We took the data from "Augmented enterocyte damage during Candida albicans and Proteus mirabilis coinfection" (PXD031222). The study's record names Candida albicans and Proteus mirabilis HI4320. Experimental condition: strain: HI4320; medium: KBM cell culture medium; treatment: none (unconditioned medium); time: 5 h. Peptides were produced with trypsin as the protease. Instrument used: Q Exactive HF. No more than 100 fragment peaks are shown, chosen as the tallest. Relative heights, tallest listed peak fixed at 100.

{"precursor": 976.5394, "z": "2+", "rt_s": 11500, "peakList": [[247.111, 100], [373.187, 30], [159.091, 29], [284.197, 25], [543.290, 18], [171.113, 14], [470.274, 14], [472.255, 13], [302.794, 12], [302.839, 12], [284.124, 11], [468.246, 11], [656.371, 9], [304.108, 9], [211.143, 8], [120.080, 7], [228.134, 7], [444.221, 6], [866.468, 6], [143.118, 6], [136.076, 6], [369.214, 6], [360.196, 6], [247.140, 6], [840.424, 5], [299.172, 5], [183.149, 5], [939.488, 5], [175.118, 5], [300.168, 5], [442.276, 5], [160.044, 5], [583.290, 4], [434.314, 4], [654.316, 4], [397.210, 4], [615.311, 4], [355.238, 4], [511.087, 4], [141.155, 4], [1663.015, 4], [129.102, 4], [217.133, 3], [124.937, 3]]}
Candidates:
1. GIIWPDAIAPFQVAILPM: 80%
2. something unlisted: 20%
Neutral mass: 1951.064 Da
Ions assigned: imm. F (120.080), a2 (143.118), imm. W (159.091), b2 (171.113), int LP-CO (183.149), int LP (211.143), int QV (228.134), y2 (247.111), int PDA (284.124), b3 (284.197), int QVA (299.172), int IW (300.168), y3 (360.196), int PFQ (373.187), int PDAI (397.210), int APFQ (444.221), int PDAIA (468.246), b4 (470.274), int PFQV (472.255), int PFQVA (543.290), b8 (866.468)